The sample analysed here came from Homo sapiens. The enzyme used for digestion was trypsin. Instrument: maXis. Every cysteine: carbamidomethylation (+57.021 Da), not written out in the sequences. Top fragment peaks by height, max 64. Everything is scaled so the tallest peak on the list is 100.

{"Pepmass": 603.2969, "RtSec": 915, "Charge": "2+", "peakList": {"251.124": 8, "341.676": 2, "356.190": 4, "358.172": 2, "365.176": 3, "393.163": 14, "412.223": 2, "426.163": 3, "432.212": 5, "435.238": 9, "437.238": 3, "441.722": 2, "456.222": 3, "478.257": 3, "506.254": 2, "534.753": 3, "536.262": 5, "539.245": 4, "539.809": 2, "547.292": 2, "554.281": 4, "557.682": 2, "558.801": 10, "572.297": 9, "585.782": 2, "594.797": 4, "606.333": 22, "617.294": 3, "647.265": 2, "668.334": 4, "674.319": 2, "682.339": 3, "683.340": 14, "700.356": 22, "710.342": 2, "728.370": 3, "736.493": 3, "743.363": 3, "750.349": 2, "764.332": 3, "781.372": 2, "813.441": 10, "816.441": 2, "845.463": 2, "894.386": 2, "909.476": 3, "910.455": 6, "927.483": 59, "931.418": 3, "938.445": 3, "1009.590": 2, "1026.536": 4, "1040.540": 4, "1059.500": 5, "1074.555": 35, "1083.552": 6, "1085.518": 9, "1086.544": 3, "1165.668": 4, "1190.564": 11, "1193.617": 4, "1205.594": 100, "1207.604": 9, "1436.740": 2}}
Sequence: MFNIQHCKK
Match confidence: 99%
Elemental formula: C52H84N16O13S2; Calculated monoisotopic mass: 1204.5845 Da; Error: -4.4 ppm; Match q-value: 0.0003; Cleavage: one end was not made by the enzyme; Residues the ladder does not order: C7-K9
Annotation:
- 251.124: a2
- 356.190: internal NIQ
- 393.163: b3
- 435.238: y3
- 572.297: y4
- 700.356: y5
- 813.441: y6
- 910.455: y7-NH3
- 927.483: y7
- 1074.555: y8
- 1205.594: precursor